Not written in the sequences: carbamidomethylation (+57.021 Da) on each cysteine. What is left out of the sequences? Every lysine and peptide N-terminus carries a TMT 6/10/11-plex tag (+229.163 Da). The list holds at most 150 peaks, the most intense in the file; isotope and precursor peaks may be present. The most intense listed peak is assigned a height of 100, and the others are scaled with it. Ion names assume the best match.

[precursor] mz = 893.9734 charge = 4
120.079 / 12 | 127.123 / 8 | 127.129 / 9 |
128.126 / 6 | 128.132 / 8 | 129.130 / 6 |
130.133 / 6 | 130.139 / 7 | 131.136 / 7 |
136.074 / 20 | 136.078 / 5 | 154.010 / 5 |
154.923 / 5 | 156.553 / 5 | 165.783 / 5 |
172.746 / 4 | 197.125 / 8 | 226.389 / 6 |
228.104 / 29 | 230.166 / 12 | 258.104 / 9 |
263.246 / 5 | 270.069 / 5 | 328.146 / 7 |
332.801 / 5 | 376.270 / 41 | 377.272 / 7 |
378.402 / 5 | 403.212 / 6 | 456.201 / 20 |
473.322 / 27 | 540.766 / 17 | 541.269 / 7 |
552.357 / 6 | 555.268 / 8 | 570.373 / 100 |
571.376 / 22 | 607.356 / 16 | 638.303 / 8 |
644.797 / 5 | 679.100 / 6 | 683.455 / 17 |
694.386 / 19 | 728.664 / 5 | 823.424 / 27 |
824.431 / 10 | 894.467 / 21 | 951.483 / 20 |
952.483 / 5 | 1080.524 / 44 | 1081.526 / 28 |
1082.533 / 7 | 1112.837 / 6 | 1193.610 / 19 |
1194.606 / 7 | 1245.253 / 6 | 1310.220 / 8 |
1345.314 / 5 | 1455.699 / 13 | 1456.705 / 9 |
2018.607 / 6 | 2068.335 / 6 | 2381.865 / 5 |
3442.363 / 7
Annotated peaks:
* 376.270 = y1+
* 473.322 = y2+
* 570.373 = y3+
* 683.455 = y4+
* 607.356 = b3+
* 694.386 = b4+
* 823.424 = b5+
* 951.483 = b6+
* 1080.524 = b7+
* 1193.610 = b8+
* 1455.699 = b10+
* 258.104 = internal-EQ
* 328.146 = internal-PTE
* 456.201 = internal-PTEQ
* 555.268 = internal-PTEQV
* 120.079 = F immonium
* 136.074 = Y immonium
* 230.166 = tag ion
* 127.123 = reporter
* 127.129 = reporter
* 128.126 = reporter
* 128.132 = reporter
* 129.130 = reporter
* 130.133 = reporter
* 130.139 = reporter
* 131.136 = reporter
* 377.272 = y1+ isotope
* 571.376 = y3+ isotope
* 824.431 = b5+ isotope
* 952.483 = b6+ isotope
* 1081.526 = b7+ isotope
* 1082.533 = b7+ 2nd isotope
* 1194.606 = b8+ isotope
* 1456.705 = b10+ isotope
ID: TIYSEQEIFDIYYPTEQVTIQVLPPK [0.90]
PTMs: only the fixed ones
Formula: C162[13C]8H260N32[15N]2O49
Theoretical neutral mass: 3571.9107 Da
Bonds covered: 11 of 25
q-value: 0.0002
Taxon: Mus musculus
Neutral mass: 3571.864 Da
Order not fixed by the main ion series: T1-Y3, F9-D10, I11-V22

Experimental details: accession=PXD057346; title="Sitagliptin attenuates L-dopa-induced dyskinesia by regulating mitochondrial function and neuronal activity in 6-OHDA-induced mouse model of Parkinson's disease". The sample is from Mus musculus. Recorded for this sample: run type: fraction series; material: striatum; mixed conditions: vehicle + L-dopa and sitagliptin + L-dopa; fraction: fraction 09. The proteins had been digested by trypsin. Data were collected with HCD fragmentation on Orbitrap Exploris 240.